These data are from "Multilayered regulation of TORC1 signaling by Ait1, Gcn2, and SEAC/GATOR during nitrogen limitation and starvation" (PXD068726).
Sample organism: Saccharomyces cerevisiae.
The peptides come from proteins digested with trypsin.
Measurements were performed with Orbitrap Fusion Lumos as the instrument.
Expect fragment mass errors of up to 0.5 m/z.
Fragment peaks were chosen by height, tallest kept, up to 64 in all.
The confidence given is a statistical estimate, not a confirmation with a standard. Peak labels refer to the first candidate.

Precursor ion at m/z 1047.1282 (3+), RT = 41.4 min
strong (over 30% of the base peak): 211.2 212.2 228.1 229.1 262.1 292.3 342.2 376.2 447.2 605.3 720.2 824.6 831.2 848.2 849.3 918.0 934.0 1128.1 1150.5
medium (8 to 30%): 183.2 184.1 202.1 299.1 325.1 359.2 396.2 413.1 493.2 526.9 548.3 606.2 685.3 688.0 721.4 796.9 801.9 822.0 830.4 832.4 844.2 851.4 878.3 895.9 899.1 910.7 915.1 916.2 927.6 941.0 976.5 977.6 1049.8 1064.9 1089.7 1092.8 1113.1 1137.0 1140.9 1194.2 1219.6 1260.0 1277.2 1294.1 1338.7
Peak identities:
y2+ +DK: 262.1
y3+ +N: 376.2
y4+ +A: 447.2
y5+ +T: 548.3
y6+ +G: 605.3
y7+ +D: 720.2
y9+ +KQ: 976.5
y11+ +SS: 1150.5
y13+ +TS: 1338.7
y20++: 1049.8
y21++ +S: 1092.8
y25++: 1294.1
b2+ +LN: 228.1
b3+ +N: 342.2
y3-NH3+: 359.2
y8-H2O+: 830.4
y12-H2O+: 1219.6
b3-NH3+: 325.1
b8-NH3+: 851.4
y16++ or y8+: 848.2
y6+ M+1: 606.2
y7+ M+1: 721.4
Assignment: LNNPNSNNSSSNNSNQDTSSSKQDGTANDK (99%)
Mods: none
Precursor mass error: +9.9 ppm
Share of listed intensity explained: 41%
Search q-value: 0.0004
Organism: Saccharomyces cerevisiae